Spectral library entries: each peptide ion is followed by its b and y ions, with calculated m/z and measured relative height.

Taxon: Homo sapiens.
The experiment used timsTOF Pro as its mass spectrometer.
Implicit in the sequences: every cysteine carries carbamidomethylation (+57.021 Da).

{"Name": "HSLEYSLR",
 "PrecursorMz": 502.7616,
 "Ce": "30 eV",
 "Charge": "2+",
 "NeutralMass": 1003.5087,
 "mzs": [338.1823, 467.2249, 538.2984, 667.3409, 780.4250, 867.4570],
 "intensities": [69, 55, 43, 75, 88, 100],
 "annotation": ["b3", "b4", "y4", "y5", "y6", "y7"]}

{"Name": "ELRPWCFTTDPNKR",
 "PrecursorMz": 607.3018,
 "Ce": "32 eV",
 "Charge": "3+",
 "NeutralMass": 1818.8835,
 "mzs": [399.2350, 416.2196, 417.2568, 421.7025, 514.3096, 545.7606, 629.3365, 662.8088, 682.3671, 730.3842, 831.4319, 842.3978, 845.9277, 978.5003, 989.4662, 1090.5139, 1138.5310, 1306.5885],
 "intensities": [52, 62, 14, 7, 100, 48, 46, 43, 35, 39, 50, 48, 61, 74, 35, 42, 40, 23],
 "annotation": ["b3", "y7^2+", "y3", "b6^2+", "y4", "b8^2+", "y5", "y10^2+", "b5", "y6", "y7", "b6", "y13^2+", "y8", "b7", "b8", "y9", "b10"]}

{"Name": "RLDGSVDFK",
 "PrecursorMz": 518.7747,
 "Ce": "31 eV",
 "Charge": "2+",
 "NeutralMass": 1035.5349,
 "mzs": [270.1924, 294.1812, 385.2194, 409.2082, 442.2408, 508.2766, 529.2729, 595.3086, 628.3413, 652.3301, 743.3682, 767.3570, 880.4411, 890.4366],
 "intensities": [3, 6, 14, 5, 4, 4, 8, 2, 13, 2, 100, 2, 3, 4],
 "annotation": ["b2", "y2", "b3", "y3", "b4", "y4", "b5", "y5", "b6", "y6", "b7", "y7", "y8", "b8"]}

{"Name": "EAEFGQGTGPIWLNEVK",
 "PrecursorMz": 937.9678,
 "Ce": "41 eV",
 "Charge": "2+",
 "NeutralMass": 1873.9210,
 "mzs": [246.1812, 330.1296, 375.2238, 477.1980, 489.2667, 534.2195, 602.3508, 662.2780, 719.2995, 788.4301, 820.3472, 877.3687, 901.5142, 998.5670, 1055.5884, 1087.5055, 1156.6361, 1213.6576, 1273.5848, 1341.7162, 1386.6688, 1398.7375],
 "intensities": [51, 93, 32, 67, 39, 27, 100, 96, 58, 61, 54, 77, 48, 54, 96, 14, 34, 26, 27, 40, 5, 27],
 "annotation": ["y2", "b3", "y3", "b4", "y4", "b5", "y5", "b6", "b7", "y6", "b8", "b9", "y7", "y8", "y9", "b11", "y10", "y11", "b12", "y12", "b13", "y13"]}

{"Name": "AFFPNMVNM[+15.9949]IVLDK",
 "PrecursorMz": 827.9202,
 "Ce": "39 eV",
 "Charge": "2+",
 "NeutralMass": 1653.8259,
 "mzs": [219.1128, 366.1812, 375.2238, 587.3763, 848.4546, 947.5230, 1078.5635, 1181.5482, 1289.6592, 1436.7277],
 "intensities": [100, 73, 64, 52, 43, 59, 43, 61, 30, 54],
 "annotation": ["b2", "b3", "y3", "y5", "y7", "y8", "y9", "b10", "y11", "y12"]}

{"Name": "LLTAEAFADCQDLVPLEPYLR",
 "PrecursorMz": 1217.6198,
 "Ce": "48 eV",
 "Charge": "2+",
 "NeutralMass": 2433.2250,
 "mzs": [288.2030, 528.3028, 548.3191, 599.3399, 677.3617, 746.4083, 790.4457, 817.4454, 887.4985, 932.4724, 986.5670, 1092.5031, 1099.6510, 1214.6780, 1220.5616, 1335.5885, 1448.6726, 1502.7672, 1547.7410, 1617.7941],
 "intensities": [6, 18, 32, 17, 10, 8, 4, 7, 100, 10, 12, 7, 12, 9, 12, 9, 4, 5, 6, 8],
 "annotation": ["y2", "b5", "y4", "b6", "y5", "b7", "y6", "b8", "y7", "b9", "y8", "b10", "y9", "y10", "b11", "b12", "b13", "y12", "b14", "y13"]}

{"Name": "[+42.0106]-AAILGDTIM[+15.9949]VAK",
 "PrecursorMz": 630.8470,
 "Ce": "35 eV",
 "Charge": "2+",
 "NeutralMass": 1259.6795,
 "mzs": [298.1761, 464.2537, 577.3378, 678.3855, 793.4124, 850.4339, 963.5179],
 "intensities": [100, 67, 64, 97, 40, 62, 67],
 "annotation": ["b3", "y4", "y5", "y6", "y7", "y8", "y9"]}

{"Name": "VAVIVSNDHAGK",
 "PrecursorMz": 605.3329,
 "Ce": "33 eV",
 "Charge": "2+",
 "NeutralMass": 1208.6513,
 "mzs": [204.1343, 270.1812, 275.1714, 383.2653, 412.2303, 482.3337, 527.2573, 569.3657, 641.3002, 728.3322, 798.4356, 827.4006, 935.4945, 940.4847, 1006.5316, 1039.5531, 1063.5531, 1110.5902],
 "intensities": [3, 11, 2, 16, 18, 1, 4, 2, 8, 53, 1, 100, 1, 43, 2, 15, 2, 4],
 "annotation": ["y2", "b3", "y3", "b4", "y4", "b5", "y5", "b6", "y6", "y7", "b8", "y8", "b9", "y9", "b10", "y10", "b11", "y11"]}

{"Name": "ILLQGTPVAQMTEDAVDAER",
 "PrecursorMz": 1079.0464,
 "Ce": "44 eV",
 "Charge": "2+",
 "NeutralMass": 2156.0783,
 "mzs": [304.1616, 340.2595, 375.1987, 468.3181, 490.2256, 525.3395, 589.2940, 626.3872, 660.3311, 723.4399, 775.3581, 822.5084, 893.5455, 904.4007, 1005.4484, 1021.6041, 1136.4888, 1152.6445, 1264.5474, 1335.5845, 1531.7057, 1568.7988, 1689.7749],
 "intensities": [56, 55, 92, 58, 87, 49, 55, 68, 81, 69, 47, 93, 45, 71, 21, 77, 72, 62, 54, 100, 44, 71, 40],
 "annotation": ["y2", "b3", "y3", "b4", "y4", "b5", "y5", "b6", "y6", "b7", "y7", "b8", "b9", "y8", "y9", "b10", "y10", "b11", "y11", "y12", "y14", "b15", "y16"]}

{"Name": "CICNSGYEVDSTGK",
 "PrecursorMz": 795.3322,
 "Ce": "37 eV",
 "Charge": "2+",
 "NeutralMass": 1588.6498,
 "mzs": [274.1220, 305.1819, 392.2140, 434.1526, 507.2409, 606.3093, 635.2276, 692.2491, 735.3519, 855.3124, 898.4153, 955.4367, 1042.4688, 1083.4233, 1156.5117, 1316.5424, 1386.5300],
 "intensities": [76, 60, 77, 57, 99, 47, 79, 24, 50, 55, 57, 100, 21, 19, 55, 79, 54],
 "annotation": ["b2", "y3", "y4", "b3", "y5", "y6", "b5", "b6", "y7", "b7", "y8", "y9", "y10", "b9", "y11", "y12", "b12"]}